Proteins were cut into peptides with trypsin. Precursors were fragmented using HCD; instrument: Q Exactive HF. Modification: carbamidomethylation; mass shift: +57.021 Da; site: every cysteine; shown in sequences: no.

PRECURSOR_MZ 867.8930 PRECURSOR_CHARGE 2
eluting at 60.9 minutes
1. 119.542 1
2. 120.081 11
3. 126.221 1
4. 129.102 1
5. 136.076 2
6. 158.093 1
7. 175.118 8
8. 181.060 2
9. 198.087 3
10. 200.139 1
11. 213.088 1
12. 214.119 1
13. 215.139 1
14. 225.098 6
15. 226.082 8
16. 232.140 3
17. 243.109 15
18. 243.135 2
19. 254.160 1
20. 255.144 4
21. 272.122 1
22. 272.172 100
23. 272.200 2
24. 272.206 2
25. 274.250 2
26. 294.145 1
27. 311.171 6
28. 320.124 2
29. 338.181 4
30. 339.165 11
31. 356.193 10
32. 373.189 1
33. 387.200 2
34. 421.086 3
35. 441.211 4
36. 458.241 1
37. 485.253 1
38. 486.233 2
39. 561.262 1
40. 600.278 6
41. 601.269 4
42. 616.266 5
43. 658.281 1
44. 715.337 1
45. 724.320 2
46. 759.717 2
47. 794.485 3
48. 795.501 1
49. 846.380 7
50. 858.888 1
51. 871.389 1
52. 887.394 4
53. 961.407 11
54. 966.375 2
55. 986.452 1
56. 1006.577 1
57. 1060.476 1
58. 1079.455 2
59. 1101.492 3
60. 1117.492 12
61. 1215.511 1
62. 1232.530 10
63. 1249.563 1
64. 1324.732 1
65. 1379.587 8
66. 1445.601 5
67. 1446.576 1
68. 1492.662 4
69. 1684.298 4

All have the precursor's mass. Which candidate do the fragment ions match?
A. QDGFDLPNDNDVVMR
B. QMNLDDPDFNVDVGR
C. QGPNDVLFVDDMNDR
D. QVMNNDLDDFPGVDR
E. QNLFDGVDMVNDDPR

E = QNLFDGVDMVNDDPR. b and y ions matched in the spectrum: 2 for A, 2 for B, 1 for C, 1 for D and 14 for E.

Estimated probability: 0.99
Assigned peaks:
y1 175.118
y2 272.172
y3 387.200
y5 616.266
y6 715.337
y7 846.380
y8 961.407
y9 1060.476
y10 1117.492
y11 1232.530
y12 1379.587
y13 1492.662
b2 243.109
b3 356.193
y1-17 158.093
y2-18 254.160
y2-17 255.144
y11-17 1215.511
b2-18 225.098
b2-17 226.082
b3-18 338.181
b3-17 339.165
b4-18 485.253
b4-17 486.233
b5-18 600.278
b5-17 601.269
b6-17 658.281
b8-18 871.389
b10-18 1101.492
b13-18 1445.601
b13-17 1446.576
precursor-18^2+ 858.888
int. DP 213.088
int. VN 214.119
int. DGV 272.122
int. FDG 320.124
imm(F) 120.081